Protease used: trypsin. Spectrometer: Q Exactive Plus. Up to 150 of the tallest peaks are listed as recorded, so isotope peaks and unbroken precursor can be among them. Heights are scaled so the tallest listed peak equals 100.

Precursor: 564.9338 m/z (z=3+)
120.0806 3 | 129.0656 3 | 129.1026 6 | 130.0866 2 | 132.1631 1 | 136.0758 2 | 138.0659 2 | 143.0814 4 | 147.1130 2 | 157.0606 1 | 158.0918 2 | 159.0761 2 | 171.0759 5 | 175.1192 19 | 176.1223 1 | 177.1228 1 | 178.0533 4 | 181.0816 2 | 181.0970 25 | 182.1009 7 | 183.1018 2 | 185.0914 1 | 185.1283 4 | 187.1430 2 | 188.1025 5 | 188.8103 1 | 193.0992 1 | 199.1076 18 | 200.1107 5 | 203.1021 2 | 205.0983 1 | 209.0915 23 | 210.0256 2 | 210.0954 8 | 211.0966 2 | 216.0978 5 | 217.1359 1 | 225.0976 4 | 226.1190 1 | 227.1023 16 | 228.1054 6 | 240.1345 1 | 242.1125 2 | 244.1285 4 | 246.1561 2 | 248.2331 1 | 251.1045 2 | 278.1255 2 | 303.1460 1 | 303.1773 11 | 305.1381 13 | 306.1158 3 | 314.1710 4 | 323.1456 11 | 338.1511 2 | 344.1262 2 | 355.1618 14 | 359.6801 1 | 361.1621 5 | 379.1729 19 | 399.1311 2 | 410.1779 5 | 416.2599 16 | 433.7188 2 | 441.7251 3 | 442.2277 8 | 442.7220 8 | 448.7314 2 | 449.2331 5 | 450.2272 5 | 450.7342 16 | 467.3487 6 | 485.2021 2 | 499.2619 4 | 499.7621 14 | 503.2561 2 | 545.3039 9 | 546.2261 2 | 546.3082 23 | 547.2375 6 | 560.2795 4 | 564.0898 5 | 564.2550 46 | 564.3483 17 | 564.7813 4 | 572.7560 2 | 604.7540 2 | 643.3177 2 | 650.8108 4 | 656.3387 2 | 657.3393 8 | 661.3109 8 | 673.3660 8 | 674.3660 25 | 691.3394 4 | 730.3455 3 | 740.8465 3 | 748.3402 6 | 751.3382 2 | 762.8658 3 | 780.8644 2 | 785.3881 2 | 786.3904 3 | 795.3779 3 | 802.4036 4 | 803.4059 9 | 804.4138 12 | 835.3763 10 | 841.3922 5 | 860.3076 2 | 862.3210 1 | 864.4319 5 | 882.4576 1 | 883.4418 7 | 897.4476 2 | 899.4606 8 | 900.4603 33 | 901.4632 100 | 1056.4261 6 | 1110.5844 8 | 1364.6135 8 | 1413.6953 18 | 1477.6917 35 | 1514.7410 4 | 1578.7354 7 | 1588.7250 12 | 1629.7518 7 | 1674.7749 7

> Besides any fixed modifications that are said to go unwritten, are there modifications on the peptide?
Yes, it carries oxidation on M7.

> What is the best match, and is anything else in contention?
#1 NTLRPEM(ox)SSDEIER - almost certain

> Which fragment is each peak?
y1-NH3 (158.0918) | y1 (175.1192) | y1 M+1 (176.1223) | a2 (188.1025) | b2 (216.0978) | y10-CH4SO++ (572.7560) | y10++ (604.7540) | y5 (661.3109) | y6-H2O (730.3455) | y6 (748.3402) | b13-NH3++ (751.3382) | y13-H2O++ (780.8644) | y7 (835.3763) | b7-NH3 (841.3922) | y11 (1364.6135) | y12-CH4SO (1413.6953) | y12 (1477.6917) | y13-CH4SO (1514.7410) | y13 (1578.7354)